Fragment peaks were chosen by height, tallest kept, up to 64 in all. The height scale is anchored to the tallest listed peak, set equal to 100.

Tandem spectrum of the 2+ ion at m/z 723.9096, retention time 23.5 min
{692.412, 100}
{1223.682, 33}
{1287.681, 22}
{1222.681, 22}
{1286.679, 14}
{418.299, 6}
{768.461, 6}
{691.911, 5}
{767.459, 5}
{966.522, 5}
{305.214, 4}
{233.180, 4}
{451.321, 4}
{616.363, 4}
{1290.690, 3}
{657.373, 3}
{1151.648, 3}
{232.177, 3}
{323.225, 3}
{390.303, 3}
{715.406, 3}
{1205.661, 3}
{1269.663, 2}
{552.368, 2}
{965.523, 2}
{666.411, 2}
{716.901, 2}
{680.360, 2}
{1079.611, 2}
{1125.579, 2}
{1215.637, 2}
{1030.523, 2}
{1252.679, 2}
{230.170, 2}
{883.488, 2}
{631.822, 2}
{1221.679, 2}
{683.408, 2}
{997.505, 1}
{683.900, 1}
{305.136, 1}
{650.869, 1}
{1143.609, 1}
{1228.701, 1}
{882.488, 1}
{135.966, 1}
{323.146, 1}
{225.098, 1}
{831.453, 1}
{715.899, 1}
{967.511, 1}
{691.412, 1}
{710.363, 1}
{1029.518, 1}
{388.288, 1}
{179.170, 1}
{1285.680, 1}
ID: (+304.21)-LM(+15.99)DTNTK(+304.21)
Certainty: 0.90
Could also be: none found
Formula: C49[13C]14H109N11[15N]4O20S
Theoretical neutral mass: 1445.8045 Da
Mass error: +0.1 ppm
Bonds covered: 6 of 6
Precursor neutral mass: 1445.805 Da
Order taken from the database: none
Marked peaks:
{692.412, 100} (?)
{1223.682, 33} (?)
{1287.681, 22} (?)
{1222.681, 22} (?)
{1286.679, 14} (?)
{418.299, 6} (b1)
{768.461, 6} (?)
{691.911, 5} (precursor-CH4SO²⁺)
{767.459, 5} (y4)
{966.522, 5} (?)
{305.214, 4} (tag ion)
{233.180, 4} (?)
{451.321, 4} (y1)
{616.363, 4} (b3-CH4SO)
{1290.690, 3} (?)
{657.373, 3} (?)
{1151.648, 3} (?)
{232.177, 3} (?)
{323.225, 3} (?)
{390.303, 3} (a1)
{715.406, 3} (?)
{1205.661, 3} (?)
{1269.663, 2} (?)
{552.368, 2} (y2)
{965.523, 2} (y6-CH4SO)
{666.411, 2} (y3)
{716.901, 2} (?)
{680.360, 2} (b3)
{1079.611, 2} (?)
{1125.579, 2} (?)
{1215.637, 2} (?)
{1030.523, 2} (?)
{1252.679, 2} (?)
{230.170, 2} (?)
{883.488, 2} (?)
{631.822, 2} (?)
{1221.679, 2} (?)
{683.408, 2} (?)
{997.505, 1} (?)
{683.900, 1} (?)
{305.136, 1} (?)
{650.869, 1} (?)
{1143.609, 1} (?)
{1228.701, 1} (?)
{882.488, 1} (y5)
{135.966, 1} (?)
{323.146, 1} (?)
{225.098, 1} (?)
{831.453, 1} (b5-CH4SO)
{715.899, 1} (?)
{967.511, 1} (?)
{691.412, 1} (?)
{710.363, 1} (?)
{1029.518, 1} (y6)
{388.288, 1} (?)
{179.170, 1} (?)
{1285.680, 1} (?)

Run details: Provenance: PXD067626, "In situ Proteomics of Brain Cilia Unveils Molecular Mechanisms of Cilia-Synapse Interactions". The material is from Mus musculus. Proximity biotinylation with an Arl13b-TurboID knock-in mouse was used to map the proteome of primary cilia in brain and compare it with kidney cilia. Streptavidin-enriched biotinylated proteins from TurboID and control tissues were quantified by multiplexed TMTpro proteomics after high-pH fractionation. Conditions of this sample: extract: streptavidin-enriched biotinylated proteins; fraction: fraction 6. Digestion of the proteins employed trypsin. Acquired with HCD fragmentation.